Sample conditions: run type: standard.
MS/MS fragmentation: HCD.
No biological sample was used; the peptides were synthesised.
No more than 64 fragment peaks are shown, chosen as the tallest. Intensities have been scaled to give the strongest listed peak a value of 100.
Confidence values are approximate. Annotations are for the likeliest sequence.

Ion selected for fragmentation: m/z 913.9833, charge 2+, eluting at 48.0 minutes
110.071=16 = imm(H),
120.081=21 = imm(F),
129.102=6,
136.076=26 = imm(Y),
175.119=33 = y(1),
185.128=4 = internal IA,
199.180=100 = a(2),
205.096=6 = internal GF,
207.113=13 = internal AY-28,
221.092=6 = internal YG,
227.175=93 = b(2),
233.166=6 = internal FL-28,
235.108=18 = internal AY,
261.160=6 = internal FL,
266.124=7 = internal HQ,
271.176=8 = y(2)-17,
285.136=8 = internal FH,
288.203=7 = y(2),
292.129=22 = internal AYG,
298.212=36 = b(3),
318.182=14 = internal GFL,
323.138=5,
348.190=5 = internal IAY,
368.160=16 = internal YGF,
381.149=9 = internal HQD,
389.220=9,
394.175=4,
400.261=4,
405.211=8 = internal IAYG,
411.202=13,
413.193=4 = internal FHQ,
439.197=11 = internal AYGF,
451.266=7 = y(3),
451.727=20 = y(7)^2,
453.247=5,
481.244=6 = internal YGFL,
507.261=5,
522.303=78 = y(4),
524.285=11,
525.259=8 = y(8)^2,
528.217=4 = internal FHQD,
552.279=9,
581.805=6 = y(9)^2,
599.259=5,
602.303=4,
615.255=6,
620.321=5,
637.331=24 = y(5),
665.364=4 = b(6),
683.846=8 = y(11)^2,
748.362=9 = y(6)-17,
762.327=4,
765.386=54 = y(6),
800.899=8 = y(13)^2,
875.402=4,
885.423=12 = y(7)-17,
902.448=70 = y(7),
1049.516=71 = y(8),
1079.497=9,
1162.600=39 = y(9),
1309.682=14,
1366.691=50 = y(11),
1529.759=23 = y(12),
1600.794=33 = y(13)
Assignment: IIAYGFLFHQDAYLR - almost certain, 99%
Elemental formula: C89H127N21O21 | Precursor error: +0.3 ppm | Share of listed intensity explained: 89%